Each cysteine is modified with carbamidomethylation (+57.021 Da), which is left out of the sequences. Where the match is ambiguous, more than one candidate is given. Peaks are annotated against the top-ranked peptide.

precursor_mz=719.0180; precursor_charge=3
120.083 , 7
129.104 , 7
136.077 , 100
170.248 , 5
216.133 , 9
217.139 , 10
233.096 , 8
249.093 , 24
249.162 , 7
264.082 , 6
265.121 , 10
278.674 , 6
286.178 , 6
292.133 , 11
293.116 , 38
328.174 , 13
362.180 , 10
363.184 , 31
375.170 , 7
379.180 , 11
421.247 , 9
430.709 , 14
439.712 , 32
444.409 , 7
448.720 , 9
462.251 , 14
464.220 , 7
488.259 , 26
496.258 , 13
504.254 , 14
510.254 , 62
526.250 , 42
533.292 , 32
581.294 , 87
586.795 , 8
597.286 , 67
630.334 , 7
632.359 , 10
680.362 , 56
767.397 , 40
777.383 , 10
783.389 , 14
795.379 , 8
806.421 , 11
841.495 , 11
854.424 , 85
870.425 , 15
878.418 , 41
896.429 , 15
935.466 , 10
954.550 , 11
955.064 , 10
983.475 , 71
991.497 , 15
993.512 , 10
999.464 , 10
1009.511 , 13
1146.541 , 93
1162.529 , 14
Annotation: {"Imm-F": 120.083, "Imm-Y": 136.077, "b2": 249.093, "int. YE-CO": 265.121, "int. TIA": 286.178, "int. YQ": 292.133, "int. YE": 293.116, "b3": 362.180, "y3": 363.184, "int. AYQT": 464.220, "b5": 504.254, "y4": 510.254, "y5": 581.294, "y6": 680.362, "y7": 767.397, "b7": 795.379, "y8": 854.424, "b8-H2O": 878.418, "b8": 896.429, "y9": 983.475, "b9-H2O": 991.497, "b9": 1009.511, "y10": 1146.541}
What it could be: {"M[Oxidation]TIAAYQTLYESSVAFGMR": 0.99}
PTMs: oxidation on M1
Elemental formula: C95H147N23O30S2
Monoisotopic mass: 2154.0126 Da
Error: +9.1 ppm
Explained intensity: 63%
Bond coverage: 13 of 18
Measured neutral mass: 2154.032 Da
Order not shown by the fragments: M1-T2, Y6-Q7, G17-R19

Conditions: Organism of origin: Homo sapiens. Digestion: trypsin. Note that fragmentation was by HCD.